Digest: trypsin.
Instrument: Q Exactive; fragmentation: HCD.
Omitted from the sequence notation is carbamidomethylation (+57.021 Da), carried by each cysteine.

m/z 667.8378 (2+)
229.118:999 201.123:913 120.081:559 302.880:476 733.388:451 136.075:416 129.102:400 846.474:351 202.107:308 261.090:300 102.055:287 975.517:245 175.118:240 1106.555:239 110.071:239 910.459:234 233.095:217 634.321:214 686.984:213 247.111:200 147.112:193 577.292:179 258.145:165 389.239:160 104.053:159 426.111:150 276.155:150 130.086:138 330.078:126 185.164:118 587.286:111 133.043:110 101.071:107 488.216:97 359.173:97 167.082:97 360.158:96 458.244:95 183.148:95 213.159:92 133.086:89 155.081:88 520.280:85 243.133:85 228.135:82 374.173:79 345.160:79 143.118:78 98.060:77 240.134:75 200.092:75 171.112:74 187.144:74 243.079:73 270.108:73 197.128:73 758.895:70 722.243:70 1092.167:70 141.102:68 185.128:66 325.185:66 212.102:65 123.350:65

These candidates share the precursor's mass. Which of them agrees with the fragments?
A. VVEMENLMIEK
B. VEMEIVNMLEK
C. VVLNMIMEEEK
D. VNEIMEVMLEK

B, namely VEMEIVNMLEK. Looking at matched b and y ions, we get 4 for A, 11 for B, 2 for C and 5 for D.

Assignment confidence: 0.99
Explained peaks: 229.118 = b2, 201.123 = a2, 733.388 = y6, 129.102 = y1-H2O, 846.474 = y7, 102.055 = E immonium, 975.517 = y8, 1106.555 = y9, 634.321 = y5, 147.112 = y1, 258.145 = y2-H2O, 389.239 = y3, 104.053 = M immonium, 276.155 = y2, 130.086 = y1-NH3, 488.216 = internal NMLE, 359.173 = internal NML, 360.158 = b3, 458.244 = internal IVNM, 520.280 = y4, 374.173 = internal MEI, 345.160 = internal VNM